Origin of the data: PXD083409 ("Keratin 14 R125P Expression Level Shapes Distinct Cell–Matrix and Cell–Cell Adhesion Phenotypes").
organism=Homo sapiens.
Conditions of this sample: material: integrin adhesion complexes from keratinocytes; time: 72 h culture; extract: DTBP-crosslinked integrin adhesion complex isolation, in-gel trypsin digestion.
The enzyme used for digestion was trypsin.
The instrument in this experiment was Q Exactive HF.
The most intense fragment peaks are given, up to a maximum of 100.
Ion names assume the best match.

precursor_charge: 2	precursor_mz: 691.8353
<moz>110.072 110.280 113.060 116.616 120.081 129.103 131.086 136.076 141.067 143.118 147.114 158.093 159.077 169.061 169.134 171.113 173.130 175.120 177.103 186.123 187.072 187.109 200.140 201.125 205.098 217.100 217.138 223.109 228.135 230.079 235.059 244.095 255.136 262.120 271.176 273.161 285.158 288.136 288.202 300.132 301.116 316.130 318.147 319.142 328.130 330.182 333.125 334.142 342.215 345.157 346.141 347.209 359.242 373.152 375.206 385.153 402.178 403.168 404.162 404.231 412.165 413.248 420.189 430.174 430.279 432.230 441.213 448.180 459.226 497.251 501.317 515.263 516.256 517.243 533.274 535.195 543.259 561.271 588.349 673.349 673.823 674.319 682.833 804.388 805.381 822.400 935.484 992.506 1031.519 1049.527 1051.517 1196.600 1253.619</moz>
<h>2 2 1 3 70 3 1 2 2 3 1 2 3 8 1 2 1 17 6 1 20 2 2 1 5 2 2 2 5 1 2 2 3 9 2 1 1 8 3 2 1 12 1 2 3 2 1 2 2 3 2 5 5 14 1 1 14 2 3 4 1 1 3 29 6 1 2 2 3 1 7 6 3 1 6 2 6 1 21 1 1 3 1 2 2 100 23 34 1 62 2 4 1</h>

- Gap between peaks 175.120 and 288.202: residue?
  The gap comes to 113.082. The residue that fits is leucine or isoleucine (L/I), residue mass 113.084.

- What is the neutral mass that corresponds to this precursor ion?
  M = (m/z − 1.00728) × 2 = 1381.656 Da.

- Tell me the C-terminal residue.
  It is arginine (R).

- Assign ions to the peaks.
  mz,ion
175.120,y1+
288.202,y2+
359.242,y3+
430.279,y4+
501.317,y5+
588.349,y6+
822.400,y8+
935.484,y9+
992.506,y10+
1049.527,y11+
1196.600,y12+
1253.619,y13+
187.072,b2+
334.142,b3+
448.180,b5+
561.271,b6+
158.093,y1-NH3+
271.176,y2-NH3+
342.215,y3-NH3+
413.248,y4-NH3+
673.349,y7-H2O+
804.388,y8-H2O+
805.381,y8-NH3+
1031.519,y11-H2O+
169.061,b2-H2O+
316.130,b3-H2O+
373.152,b4-H2O+
430.174,b5-H2O+
543.259,b6-H2O+
159.077,a2+
420.189,a5+
533.274,a6+
682.833,precursor-H2O++
143.118,int GL-CO
171.113,int GL
177.103,int GF-CO
205.098,int GF
228.135,int GGL
235.059,int MC
262.120,int GFG
319.142,int GFGG
333.125,int CSAA
375.206,int FGGL
120.081,imm(F)

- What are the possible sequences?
  EGFGGLMCSAAAIR
Estimated probability: 99%
Next best: none

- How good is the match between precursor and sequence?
  With a calculated m/z of 691.8314, the error comes to +5.6 ppm.

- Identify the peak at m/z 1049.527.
  At m/z 1049.527: y11+, corresponding to the last 11 residues (GGLMCSAAAIR), charge 1+.